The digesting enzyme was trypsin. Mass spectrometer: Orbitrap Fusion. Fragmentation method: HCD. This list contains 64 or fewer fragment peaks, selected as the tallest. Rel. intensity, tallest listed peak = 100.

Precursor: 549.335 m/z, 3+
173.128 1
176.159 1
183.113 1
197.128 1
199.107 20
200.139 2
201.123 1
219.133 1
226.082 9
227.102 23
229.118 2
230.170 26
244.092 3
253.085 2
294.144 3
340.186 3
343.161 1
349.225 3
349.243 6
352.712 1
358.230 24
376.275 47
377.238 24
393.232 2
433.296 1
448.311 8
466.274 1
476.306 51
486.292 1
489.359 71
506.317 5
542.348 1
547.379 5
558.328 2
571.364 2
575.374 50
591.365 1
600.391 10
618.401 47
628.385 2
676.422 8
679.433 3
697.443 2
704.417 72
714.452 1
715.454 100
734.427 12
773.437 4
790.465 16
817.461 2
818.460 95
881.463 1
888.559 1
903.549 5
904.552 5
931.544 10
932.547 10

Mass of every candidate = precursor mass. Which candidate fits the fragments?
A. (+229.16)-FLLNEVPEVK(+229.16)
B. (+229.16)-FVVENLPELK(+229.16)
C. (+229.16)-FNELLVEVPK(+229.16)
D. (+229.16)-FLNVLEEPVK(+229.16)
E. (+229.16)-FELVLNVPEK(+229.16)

It is B, (+229.16)-FVVENLPELK(+229.16).

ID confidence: very high
Fragment ions: 376.275 y(1)+, 489.359 y(2)+, 618.401 y(3)+, 715.454 y(4)+, 358.230 y(4)++, 377.238 b(1)+, 476.306 b(2)+, 575.374 b(3)+, 704.417 b(4)+, 818.460 b(5)+, 931.544 b(6)+, 600.391 y(3)-H2O+, 697.443 y(4)-H2O+, 349.225 y(4)-H2O++, 349.243 a(1)+, 448.311 a(2)+, 547.379 a(3)+, 676.422 a(4)+, 790.465 a(5)+, 903.549 a(6)+, 199.107 int PE-CO, 201.123 int VE-CO, 226.082 int EN-H2O, 227.102 int PE, 229.118 int VE, 244.092 int EN, 340.186 int LPE, 343.161 int VEN, 230.170 cleaved tag, 904.552 a(6)+ 13C, 932.547 b(6)+ 13C